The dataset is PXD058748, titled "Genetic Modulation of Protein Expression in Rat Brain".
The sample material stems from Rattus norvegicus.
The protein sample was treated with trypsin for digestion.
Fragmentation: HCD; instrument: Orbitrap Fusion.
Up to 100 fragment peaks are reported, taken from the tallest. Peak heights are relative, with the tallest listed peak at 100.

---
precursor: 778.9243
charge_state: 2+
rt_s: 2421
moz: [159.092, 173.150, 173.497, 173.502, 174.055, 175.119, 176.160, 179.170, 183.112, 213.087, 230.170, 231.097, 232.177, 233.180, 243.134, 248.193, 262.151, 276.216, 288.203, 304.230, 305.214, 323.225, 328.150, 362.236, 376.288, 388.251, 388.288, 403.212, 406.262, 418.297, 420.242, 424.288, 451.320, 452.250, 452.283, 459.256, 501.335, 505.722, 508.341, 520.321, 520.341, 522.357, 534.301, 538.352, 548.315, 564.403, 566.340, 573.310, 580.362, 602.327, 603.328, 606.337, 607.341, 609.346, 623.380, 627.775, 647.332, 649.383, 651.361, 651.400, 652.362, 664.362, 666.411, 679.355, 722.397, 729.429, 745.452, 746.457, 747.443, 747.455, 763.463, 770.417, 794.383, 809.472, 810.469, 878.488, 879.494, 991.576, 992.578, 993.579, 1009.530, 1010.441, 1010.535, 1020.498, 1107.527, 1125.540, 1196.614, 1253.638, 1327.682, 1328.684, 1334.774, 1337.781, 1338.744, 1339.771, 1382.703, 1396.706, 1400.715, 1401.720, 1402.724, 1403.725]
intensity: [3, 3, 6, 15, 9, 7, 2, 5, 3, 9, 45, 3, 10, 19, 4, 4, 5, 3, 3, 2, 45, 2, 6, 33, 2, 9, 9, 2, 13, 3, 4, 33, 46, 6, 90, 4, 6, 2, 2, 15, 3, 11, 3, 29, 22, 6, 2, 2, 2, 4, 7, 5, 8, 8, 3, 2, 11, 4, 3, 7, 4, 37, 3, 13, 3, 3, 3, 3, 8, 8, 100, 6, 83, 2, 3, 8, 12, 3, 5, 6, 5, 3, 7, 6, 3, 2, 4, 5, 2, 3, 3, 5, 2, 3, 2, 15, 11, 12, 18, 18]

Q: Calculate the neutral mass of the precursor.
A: 1555.834 Da, i.e. (m/z − 1.00728) × 2.

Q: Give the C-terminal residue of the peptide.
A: Lysine, i.e. K.

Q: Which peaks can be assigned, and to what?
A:
immonium W 159.09
whole tag 305.21
b1 362.24
y1 451.32
a2 520.32
y2-H2O 520.34
y2 538.35
b2 548.32
y3-NH3 649.38
a3 651.36
y3 666.41
b3 679.36
y4-H2O 745.45
y4 763.46
b4 794.38
y5 878.49
y6 1009.53

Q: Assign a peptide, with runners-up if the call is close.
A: {"[TMTpro]-GWMDPQSK[TMTpro]": "99%"}